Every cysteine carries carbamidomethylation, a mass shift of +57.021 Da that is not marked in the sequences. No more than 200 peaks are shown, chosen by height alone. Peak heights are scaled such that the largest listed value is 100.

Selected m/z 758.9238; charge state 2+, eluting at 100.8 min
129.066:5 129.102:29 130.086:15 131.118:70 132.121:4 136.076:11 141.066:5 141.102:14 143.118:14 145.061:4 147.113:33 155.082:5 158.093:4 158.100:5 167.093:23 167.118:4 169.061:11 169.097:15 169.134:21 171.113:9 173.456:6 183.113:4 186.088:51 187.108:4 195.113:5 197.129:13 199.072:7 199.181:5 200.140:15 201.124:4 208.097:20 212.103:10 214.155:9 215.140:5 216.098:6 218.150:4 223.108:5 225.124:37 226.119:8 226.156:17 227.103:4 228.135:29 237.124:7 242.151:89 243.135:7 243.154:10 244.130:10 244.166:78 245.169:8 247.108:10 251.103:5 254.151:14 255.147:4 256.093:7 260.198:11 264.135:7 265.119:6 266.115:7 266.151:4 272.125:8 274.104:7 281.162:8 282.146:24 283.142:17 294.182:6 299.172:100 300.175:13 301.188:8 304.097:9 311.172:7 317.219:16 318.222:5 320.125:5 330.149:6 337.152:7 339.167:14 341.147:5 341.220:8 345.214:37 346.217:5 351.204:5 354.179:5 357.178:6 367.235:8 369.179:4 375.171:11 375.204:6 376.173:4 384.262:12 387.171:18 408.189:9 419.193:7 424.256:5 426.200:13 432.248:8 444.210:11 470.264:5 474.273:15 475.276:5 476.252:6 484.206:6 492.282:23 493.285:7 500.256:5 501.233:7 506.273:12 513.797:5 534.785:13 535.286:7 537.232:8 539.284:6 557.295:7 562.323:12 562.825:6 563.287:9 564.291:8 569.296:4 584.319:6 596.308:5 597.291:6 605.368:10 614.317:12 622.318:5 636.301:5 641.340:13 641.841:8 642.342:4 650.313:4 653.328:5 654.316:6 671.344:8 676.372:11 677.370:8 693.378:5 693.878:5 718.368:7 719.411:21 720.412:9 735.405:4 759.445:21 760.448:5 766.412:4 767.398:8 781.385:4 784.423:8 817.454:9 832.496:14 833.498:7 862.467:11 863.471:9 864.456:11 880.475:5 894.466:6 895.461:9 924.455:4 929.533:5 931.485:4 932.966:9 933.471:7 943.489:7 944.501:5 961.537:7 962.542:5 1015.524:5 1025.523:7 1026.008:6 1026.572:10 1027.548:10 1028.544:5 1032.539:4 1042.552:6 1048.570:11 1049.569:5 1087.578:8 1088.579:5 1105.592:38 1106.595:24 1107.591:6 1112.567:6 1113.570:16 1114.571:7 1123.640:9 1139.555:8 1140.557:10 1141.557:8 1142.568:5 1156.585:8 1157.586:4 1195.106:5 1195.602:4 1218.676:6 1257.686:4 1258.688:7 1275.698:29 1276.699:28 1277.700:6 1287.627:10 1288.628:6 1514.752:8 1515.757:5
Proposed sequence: LQGLGSEINIFTPK - very high, 99%
Modified residues: none; Chemical formula: C69H113N17O21; Calculated mass: 1515.8297 Da; Precursor error: +2.2 ppm; Share of listed intensity explained: 43%; Backbone bonds with an ion: 12 of 13; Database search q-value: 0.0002; Precursor neutral mass: 1515.833 Da; Order taken from the database: L1-Q2
Peaks accounted for: y1-H2O 129.102, y1-NH3 130.086, y1 147.113, a2 214.155, b2-NH3 225.124, y2-H2O 226.156, internal-GLG 228.135, b2 242.151, b2 isotope 243.154, y2 244.166, y2 isotope 245.169, internal-GSE-H2O 256.093, internal-GSE 274.104, b3-H2O 281.162, b3-NH3 282.146, b3 299.172, b3 isotope 300.175, internal-EIN-H2O 339.167, internal-INI 341.220, y3 345.214, y3 isotope 346.217, internal-EIN 357.178, internal-NIF 375.204, internal-SEIN 444.210, internal-EINI 470.264, y4-H2O 474.273, y4-H2O isotope 475.276, internal-NIFT 476.252, y4 492.282, y4 isotope 493.285, b6-NH3 539.284, y5 605.368, y13-H2O++ 693.378, y13-H2O++ isotope 693.878, y6 719.411, y6 isotope 720.412, y7 832.496, y7 isotope 833.498, b9-H2O 894.466, b9-NH3 895.461, y8 961.537, y8 isotope 962.542, y9 1048.570, y9 isotope 1049.569, y10-H2O 1087.578, y10-H2O isotope 1088.579, y10 1105.592, y10 isotope 1106.595, y10 2nd isotope 1107.591, y11 1218.676, y12-H2O 1257.686, y12-H2O isotope 1258.688, y12 1275.698, y12 isotope 1276.699, y12 2nd isotope 1277.700

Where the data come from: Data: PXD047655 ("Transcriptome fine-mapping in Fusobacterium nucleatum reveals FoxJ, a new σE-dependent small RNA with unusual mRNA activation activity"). Source species: Fusobacterium nucleatum subsp. nucleatum ATCC 23726. Conditions of this sample: strain: ATCC 23726; material: cells; genome: NZ_CP028109.1. Digest: trypsin. Tandem mass spectra were obtained on Orbitrap Fusion by means of HCD fragmentation.